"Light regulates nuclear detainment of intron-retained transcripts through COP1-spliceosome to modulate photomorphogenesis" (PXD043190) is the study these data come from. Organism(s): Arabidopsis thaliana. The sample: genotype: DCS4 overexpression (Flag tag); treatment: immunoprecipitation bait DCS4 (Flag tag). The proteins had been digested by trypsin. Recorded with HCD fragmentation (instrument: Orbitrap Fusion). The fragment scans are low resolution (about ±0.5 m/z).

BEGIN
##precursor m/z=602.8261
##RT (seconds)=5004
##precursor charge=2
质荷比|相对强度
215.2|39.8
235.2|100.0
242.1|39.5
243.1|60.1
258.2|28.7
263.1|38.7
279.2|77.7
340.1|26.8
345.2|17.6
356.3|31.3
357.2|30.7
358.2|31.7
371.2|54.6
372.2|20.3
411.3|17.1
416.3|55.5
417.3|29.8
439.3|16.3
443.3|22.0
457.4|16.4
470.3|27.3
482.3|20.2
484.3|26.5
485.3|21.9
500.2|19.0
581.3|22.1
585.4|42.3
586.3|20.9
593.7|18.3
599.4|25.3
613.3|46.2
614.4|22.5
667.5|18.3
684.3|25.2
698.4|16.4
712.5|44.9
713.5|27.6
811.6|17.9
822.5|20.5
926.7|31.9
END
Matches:
1. LELQEVVDFL - 99%
Mods: none; Chemical formula: C56H89N11O18; Calculated mass: 1203.6387 Da; Backbone bonds with an ion: 7 of 9; Specificity: one end was not made by the enzyme
Matched peaks:
279.2	y2
243.1	b2
356.3	b3
484.3	b4
613.3	b5
712.5	b6
811.6	b7
926.7	b8
215.2	a2
593.7	prec-H2O^2
614.4	b5 isotope